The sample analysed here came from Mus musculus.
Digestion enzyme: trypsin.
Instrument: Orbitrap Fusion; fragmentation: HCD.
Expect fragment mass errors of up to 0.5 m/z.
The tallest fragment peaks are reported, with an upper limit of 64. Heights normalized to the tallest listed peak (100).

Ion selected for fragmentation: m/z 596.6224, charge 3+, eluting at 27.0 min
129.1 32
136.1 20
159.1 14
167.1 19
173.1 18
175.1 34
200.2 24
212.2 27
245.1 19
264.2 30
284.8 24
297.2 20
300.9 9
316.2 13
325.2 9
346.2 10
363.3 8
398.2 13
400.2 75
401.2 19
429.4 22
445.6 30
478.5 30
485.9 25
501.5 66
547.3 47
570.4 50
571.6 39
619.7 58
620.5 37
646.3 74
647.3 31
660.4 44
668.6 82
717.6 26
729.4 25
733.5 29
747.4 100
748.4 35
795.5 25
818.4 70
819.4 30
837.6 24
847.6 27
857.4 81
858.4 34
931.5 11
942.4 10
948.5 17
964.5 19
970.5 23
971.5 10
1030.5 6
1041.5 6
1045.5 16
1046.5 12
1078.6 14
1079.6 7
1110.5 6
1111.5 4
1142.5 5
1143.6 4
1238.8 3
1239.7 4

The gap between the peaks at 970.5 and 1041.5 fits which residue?
Spacing 71.0 -> alanine (A), residue mass 71.0.

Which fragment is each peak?
y6 747.4, b9 857.4, y3-18 or b8^2+ 400.2, b6 646.3, y7 818.4, y4 547.3, y5 660.4, y11^2+ 571.6, y6 M+1 748.4, b9 M+1 858.4, y1 175.1, a1 129.1, b6 M+1 647.3, y7 M+1 819.4, y6-18 729.4, b10^2+ or y9-18^2+ 485.9, b10 970.5, b9^2+ 429.4, b4^2+ 245.1, y10 1045.5, y10 M+1 1046.5, y8 931.5, b10 M+1 971.5, b11 1041.5, b12-18 1110.5, y11 1142.5, y11 M+1 1143.6

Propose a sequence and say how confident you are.
RESDGTPGGLASLENER
Confidence in the match: very high, 99%

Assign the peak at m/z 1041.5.
Assignment for m/z 1041.5: b11, i.e. the first 11 residues (RESDGTPGGLA), charge 1+.

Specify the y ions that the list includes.
y1, y4, y5, y6, y7, y8, y10 and y11.

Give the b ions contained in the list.
b4, b6, b9, b10 and b11.

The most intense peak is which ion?
The ion y6 gives the peak at m/z 747.4; it corresponds to the last 6 residues (SLENER), charge 1+.